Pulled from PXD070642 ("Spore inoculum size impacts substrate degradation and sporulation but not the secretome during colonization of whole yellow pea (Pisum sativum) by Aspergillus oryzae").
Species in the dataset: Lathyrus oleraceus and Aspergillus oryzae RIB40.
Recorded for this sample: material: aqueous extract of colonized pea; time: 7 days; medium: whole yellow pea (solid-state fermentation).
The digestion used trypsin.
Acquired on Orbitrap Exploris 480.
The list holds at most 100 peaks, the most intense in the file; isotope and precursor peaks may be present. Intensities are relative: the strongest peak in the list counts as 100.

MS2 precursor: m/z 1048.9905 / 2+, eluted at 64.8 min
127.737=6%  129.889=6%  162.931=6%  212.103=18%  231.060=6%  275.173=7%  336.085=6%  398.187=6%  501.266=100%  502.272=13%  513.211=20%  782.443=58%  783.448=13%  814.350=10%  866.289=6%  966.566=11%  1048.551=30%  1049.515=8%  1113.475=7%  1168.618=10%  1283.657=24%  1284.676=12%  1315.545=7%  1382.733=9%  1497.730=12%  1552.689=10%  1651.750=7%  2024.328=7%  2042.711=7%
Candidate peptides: {"DSPNWDVDSDALPAIPEGAK": "fairly confident"}
Mods: none
Chemical formula: C91H137N23O34
Precursor error: -1.6 ppm
Backbone bonds with an ion: 8 of 19
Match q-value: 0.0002
Source protein: 1,3-beta-glucanosyltransferase (AO090701000389, Q2U8L0)
Position in protein: 349-368
Organism: Aspergillus oryzae
Residues whose order the peaks leave open: D1-W5, S9-D10, A11-L12, P13-I15, P16-E17, G18-K20
Peak labels:
- 275.173: y3
- 501.266: y5
- 782.443: y8
- 966.566: y10
- 1168.618: y12
- 1283.657: y13
- 1382.733: y14
- 1497.730: y15
- 814.350: b7
- 1315.545: b12
- 212.103: internal PN
- 513.211: internal PNWD
- 502.272: y5 M+1
- 783.448: y8 M+1